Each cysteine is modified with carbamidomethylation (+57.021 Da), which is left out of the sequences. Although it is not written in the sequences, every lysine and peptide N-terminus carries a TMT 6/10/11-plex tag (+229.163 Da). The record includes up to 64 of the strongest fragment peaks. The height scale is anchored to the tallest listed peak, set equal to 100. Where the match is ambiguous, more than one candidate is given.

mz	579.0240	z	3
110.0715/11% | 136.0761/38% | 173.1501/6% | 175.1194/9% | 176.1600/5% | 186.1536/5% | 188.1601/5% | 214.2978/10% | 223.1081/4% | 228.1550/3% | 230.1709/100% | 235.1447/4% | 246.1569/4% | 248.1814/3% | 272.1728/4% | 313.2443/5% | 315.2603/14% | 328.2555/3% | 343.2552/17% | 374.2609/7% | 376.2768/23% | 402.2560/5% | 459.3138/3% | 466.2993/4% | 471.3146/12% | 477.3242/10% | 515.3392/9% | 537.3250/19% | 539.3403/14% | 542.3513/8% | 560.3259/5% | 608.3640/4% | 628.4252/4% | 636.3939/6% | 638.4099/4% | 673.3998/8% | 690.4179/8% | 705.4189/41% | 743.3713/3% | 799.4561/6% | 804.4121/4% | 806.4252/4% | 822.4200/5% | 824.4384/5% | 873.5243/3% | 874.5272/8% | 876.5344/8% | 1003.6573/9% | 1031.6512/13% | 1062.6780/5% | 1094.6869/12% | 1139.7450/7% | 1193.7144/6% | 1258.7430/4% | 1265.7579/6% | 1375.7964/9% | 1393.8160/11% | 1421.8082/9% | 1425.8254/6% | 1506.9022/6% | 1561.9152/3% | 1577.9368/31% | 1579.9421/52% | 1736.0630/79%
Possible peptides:
1. IQAMKPMTK (99%)
PTMs: only the fixed ones
Elemental formula: C69[13C]12H142N15[15N]3O18S2
Precursor error: -0.2 ppm
Protein's organism: Homo sapiens
Neutral mass: 1734.050 Da
Residues the ladder does not order: none
Assigned peaks:
mz,ion
230.1709,cleaved tag
705.4189,y4
376.2768,y1
343.2552,b1
315.2603,a1
471.3146,b2
477.3242,y2
1375.7964,y8-NH3
542.3513,b3
1193.7144,y6
1062.6780,y5
608.3640,y3
1258.7430,b7
459.3138,y2-H2O

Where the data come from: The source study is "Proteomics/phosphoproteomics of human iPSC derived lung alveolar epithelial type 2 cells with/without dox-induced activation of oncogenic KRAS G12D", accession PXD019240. The sample analysed here came from Homo sapiens. The proteins had been digested by trypsin. Acquisition instrument: Q Exactive HF-X. Peaks come from MaxQuant's processed lists, in which most multiply charged fragments are given as 1+.